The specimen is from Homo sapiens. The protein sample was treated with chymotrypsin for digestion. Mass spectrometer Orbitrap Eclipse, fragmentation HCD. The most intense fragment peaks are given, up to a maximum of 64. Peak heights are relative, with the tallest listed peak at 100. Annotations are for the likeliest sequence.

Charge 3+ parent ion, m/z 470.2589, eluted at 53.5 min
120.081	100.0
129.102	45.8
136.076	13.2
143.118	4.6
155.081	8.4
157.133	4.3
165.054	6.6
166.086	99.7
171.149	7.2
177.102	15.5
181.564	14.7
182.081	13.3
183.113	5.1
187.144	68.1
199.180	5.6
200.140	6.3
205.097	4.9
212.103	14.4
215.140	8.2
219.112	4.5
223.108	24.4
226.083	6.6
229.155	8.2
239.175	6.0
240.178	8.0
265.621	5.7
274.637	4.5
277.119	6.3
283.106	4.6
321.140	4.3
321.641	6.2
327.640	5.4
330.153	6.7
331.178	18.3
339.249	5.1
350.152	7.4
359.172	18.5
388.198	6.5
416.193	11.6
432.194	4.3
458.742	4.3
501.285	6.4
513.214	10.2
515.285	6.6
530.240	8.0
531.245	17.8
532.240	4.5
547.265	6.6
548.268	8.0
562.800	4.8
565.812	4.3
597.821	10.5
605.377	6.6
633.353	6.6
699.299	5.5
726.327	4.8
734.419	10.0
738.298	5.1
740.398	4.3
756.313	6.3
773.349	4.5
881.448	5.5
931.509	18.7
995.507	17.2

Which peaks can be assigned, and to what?
120.081 = F immonium; 166.086 = y1+; 187.144 = a2+; 200.140 = internal AK; 215.140 = b2+; 565.812 = b10++; 597.821 = y10++; 605.377 = y5+; 734.419 = y6+; 740.398 = b7-CH4SO+; 881.448 = y7+; 995.507 = y8+

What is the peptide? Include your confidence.
TLAKNM(+15.99)EVRAIF (very high, 99%)

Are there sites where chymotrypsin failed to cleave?
missed=1; after L2.

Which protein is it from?
2',3'-cyclic-nucleotide 3'-phosphodiesterase (CNP, P09543), residues 383 to 394.

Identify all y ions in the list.
y1, y5, y6, y7, y8 and y10.

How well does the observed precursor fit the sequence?
m/z calculated: 470.2588. Resulting error: +0.3 ppm.